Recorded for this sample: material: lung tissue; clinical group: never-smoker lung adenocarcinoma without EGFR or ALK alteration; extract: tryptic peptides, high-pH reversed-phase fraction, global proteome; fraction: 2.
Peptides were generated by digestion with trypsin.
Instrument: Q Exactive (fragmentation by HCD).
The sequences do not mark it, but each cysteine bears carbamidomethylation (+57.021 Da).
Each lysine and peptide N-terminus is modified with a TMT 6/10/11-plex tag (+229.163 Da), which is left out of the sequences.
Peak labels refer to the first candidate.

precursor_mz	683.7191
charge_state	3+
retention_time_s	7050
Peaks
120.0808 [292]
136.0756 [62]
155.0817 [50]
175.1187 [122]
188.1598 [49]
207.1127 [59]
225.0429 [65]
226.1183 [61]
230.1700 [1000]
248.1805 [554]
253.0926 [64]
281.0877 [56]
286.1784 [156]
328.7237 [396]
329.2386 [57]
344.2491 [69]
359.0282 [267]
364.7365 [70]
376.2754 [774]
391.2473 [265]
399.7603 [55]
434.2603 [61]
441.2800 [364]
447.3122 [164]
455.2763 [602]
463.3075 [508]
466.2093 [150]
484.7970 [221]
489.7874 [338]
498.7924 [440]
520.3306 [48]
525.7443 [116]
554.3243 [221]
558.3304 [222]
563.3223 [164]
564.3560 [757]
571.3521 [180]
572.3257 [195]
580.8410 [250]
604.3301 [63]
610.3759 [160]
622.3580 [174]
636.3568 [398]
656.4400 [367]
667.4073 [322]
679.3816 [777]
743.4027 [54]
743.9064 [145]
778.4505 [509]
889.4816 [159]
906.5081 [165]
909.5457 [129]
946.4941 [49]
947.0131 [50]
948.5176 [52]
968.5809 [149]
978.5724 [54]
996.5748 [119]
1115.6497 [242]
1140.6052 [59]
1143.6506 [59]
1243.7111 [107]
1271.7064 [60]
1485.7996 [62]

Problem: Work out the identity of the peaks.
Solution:
y1 +K 376.2754
y2 +S 463.3075
y3 +T 564.3560
y4 +D 679.3816
y5 +V 778.4505
y6 +Q 906.5081
y8 +SF 1140.6052
b3 +RAN 571.3521
b3++ 286.1784
b5++ +LP 391.2473
b6 +Q 909.5457
b6++ 455.2763
b7 +S 996.5748
b7++ 498.7924
b8 +F 1143.6506
b8++ 572.3257
b9 +Q 1271.7064
b9++ 636.3568
b11 +VD 1485.7996
b11++ 743.4027
y6-NH3 889.4816
b3-NH3 554.3243
b4-NH3 667.4073
b7-H2O 978.5724
b7-H2O++ 489.7874
b8-H2O++ 563.3223
a7 968.5809
a8 1115.6497
a9 1243.7111
internal PQ 226.1183
immonium F 120.0808
intact tag 230.1700

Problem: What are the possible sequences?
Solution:
#1 RANLPQSFQVDTSK (prob. 99%)

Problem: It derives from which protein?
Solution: Filamin-A (FLNA, P21333), residues 1464 to 1477.

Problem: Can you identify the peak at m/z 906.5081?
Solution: m/z 906.5081 represents y6, namely the last 6 residues (QVDTSK), charge 1+.